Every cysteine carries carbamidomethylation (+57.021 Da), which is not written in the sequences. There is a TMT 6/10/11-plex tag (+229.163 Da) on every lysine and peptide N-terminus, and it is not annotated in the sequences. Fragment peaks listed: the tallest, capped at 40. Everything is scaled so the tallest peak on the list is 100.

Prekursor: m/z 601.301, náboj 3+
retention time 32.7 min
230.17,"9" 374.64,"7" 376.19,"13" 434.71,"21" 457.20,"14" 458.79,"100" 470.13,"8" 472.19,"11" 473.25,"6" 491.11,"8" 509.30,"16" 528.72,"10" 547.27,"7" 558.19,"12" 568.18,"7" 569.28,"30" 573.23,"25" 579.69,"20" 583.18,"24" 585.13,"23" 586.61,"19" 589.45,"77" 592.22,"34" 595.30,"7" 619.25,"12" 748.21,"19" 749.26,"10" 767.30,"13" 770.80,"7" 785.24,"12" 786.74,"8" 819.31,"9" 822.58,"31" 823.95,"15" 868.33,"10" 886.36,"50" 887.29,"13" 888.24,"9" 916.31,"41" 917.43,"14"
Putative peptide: LEEPSTPAYDAHSR
Confidence in the match: firm
Modifications: only the fixed ones
Chemical formula: C75[13C]4H121N20[15N]O27
Calculated mass: 1800.8845 Da
Intensity explained: 59%
Backbone bonds with an ion: 8 of 13
Precursor neutral mass: 1800.881 Da
Order not shown by the fragments: L1-E2, E3-S5, A11-H12, S13-R14
Ions assigned: 458.79 [y8^2], 886.36 [b6], 916.31 [y8], 592.22 [y11-18^2], 573.23 [a3], 583.18 [b3-18], 585.13 [y5], 748.21 [y6], 509.30 [y9^2], 917.43 [y8 isotope], 887.29 [b6 isotope], 767.30 [b5-18], 785.24 [b5], 472.19 [b2], 749.26 [y6 isotope], 868.33 [b6-18], 819.31 [y7], 470.13 [y4], 595.30 [parent-18^3], 770.80 [b12^2], 374.64 [y6^2], 568.18 [y5-17]

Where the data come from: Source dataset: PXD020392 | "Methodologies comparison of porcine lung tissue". The material is from Sus scrofa domesticus. Recorded for this sample: material: lung tissue; tmt mix: control and hydrogen sulfide inhalation lung samples; fraction: fraction 4. Proteolytic enzyme: trypsin. The spectra come from Orbitrap Fusion Lumos, and fragmentation was by CID. Fragment m/z values are accurate only to about 0.5.